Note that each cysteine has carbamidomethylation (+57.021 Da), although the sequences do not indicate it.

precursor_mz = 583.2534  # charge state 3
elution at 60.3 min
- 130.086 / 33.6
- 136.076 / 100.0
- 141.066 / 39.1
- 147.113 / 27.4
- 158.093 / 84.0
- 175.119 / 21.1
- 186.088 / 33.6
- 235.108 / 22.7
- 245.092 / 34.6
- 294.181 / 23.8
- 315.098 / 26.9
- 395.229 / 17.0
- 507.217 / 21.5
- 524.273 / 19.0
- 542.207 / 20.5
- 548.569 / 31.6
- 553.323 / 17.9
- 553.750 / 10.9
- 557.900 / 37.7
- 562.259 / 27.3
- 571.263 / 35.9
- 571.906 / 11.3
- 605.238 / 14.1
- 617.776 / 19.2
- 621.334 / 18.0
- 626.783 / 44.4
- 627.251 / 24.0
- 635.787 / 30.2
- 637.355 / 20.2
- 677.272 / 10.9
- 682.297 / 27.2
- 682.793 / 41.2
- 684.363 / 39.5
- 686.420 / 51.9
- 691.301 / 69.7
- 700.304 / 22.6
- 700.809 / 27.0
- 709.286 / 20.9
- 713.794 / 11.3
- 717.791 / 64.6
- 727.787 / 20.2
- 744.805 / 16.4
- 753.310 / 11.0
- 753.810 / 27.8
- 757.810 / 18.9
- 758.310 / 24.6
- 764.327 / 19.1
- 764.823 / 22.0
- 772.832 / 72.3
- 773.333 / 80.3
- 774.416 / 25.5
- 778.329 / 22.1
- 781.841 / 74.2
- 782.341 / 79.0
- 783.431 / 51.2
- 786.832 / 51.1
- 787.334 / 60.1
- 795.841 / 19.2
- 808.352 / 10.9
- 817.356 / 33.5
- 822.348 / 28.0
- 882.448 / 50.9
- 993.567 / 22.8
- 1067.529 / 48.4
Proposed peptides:
1) NAYEESLEHLETFK and a calcium ion in place of two protons (+37.947 Da), position not fixed by the fragments (90%)
Ion assignments:
y1-NH3: 130.086
Y immonium: 136.076
y1: 147.113
a2: 158.093
b2: 186.088
internal AY: 235.108
y2: 294.181
y3: 395.229
y4: 524.273
y9-H2O²⁺: 562.259
y9²⁺: 571.263
y10-H2O²⁺: 626.783
y10²⁺: 635.787
y5: 637.355
b11²⁺: 677.272
y11-H2O²⁺: 691.301
y11²⁺: 700.304
y11²⁺ 13C: 700.809
b12²⁺: 727.787
y12-H2O²⁺: 772.832
y12-NH3²⁺: 773.333
y6: 774.416
y12²⁺: 781.841
y12²⁺ 13C: 782.341
y13-H2O²⁺: 808.352
y13²⁺: 817.356

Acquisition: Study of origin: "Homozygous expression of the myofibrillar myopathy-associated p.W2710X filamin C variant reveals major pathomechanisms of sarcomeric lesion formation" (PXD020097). Taxon: Mus musculus. The sample: material: soleus muscle fiber sarcoplasm, laser-microdissected; extract: tryptic digest. For digestion, trypsin was used. The spectra were recorded on Q Exactive.